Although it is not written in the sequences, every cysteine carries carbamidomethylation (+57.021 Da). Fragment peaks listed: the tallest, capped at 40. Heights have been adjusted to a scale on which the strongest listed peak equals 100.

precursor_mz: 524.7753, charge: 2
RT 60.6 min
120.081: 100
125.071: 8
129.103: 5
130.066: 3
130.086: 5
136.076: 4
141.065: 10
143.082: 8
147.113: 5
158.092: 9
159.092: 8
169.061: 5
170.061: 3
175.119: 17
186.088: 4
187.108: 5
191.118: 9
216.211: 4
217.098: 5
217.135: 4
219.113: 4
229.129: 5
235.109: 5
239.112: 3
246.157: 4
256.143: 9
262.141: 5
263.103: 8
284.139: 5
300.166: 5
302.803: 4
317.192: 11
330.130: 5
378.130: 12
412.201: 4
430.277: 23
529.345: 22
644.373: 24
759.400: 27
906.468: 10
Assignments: 175.119 [y1]; 246.157 [y2]; 317.192 [y3]; 430.277 [y4]; 529.345 [y5]; 644.373 [y6]; 759.400 [y7]; 906.468 [y8]; 143.082 [b2]; 158.092 [y1-NH3]; 229.129 [y2-NH3]; 300.166 [y3-NH3]; 125.071 [b2-H2O]; 191.118 [internal-AF-CO]; 219.113 [internal-AF]; 235.109 [internal-FD-CO]; 263.103 [internal-FD]; 330.130 [internal-DDV]; 378.130 [internal-FDD]; 120.081 [immonium F]
Potential peptides: {"AAFDDVIAAR": "secure"}
Modifications: none | Molecular formula: C46H73N13O15 | Share of listed intensity explained: 76% | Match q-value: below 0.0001 | From protein: Protein HflK (hflK, B4F268) | Protein positions: 251-260 | Species: Proteus mirabilis | Measured neutral mass: 1047.536 Da | Order not fixed by the main ion series: none

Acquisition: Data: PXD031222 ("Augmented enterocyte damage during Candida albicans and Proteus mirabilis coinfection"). The study's record names Candida albicans and Proteus mirabilis HI4320. Sample details: strain: HI4320; medium: KBM cell culture medium; treatment: none (unconditioned medium); time: 5 h. Digestion protease: trypsin. Instrument | Q Exactive HF.